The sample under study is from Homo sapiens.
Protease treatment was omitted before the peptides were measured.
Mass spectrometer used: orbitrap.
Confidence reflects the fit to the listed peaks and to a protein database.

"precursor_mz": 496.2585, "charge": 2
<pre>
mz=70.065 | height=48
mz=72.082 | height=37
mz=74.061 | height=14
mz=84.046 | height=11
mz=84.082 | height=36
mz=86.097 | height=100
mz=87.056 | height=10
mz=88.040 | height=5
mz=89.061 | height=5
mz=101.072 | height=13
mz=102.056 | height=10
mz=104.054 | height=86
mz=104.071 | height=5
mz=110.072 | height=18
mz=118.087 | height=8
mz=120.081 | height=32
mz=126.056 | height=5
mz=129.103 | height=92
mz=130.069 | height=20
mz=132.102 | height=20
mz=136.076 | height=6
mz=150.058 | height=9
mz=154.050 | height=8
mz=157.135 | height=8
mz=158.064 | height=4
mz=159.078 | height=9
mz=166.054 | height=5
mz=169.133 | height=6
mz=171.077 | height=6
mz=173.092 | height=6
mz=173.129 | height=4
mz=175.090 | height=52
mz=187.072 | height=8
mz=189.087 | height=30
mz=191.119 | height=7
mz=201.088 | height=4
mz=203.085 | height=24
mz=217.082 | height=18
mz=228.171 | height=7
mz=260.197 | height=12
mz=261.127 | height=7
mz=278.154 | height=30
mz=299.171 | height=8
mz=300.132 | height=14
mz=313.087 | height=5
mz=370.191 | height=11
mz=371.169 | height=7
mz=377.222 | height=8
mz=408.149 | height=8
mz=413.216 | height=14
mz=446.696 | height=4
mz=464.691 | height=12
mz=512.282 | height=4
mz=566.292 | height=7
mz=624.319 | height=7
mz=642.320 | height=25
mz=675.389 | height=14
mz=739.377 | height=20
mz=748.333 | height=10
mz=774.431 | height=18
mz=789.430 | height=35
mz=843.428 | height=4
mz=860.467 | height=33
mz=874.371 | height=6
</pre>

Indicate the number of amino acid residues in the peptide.
The peptide has 9 residues.

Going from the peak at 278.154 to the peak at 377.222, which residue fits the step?
Spacing 99.068 -> valine (V), residue mass 99.068.

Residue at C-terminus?
That is methionine (M).

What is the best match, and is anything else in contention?
MANGQLVKM (near certain, 99%)

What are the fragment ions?
imm(V) (72.082); imm(Q-NH3) (84.046); imm(K-NH3) (84.082); imm(L/I) (86.097); imm(N) (87.056); imm(Q) (101.072); imm(M) (104.054); y1 (150.058); a2 (175.090); b2 (203.085); VK internal (228.171); y2-NH3 (261.127); y2 (278.154); GQL internal (299.171); NGQ internal (300.132); ANGQ internal (371.169); y3 (377.222); b8-NH3²⁺ (413.216); y6 (675.389); y7 (789.430); y8 (860.467)

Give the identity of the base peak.
The ion imm(L/I) gives the peak at m/z 86.097; it corresponds to the immonium ion of leucine or isoleucine.

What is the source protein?
Rab GDP dissociation inhibitor alpha (GDI1, P31150), residues 82 to 90 (other genes whose proteins hold it: 1).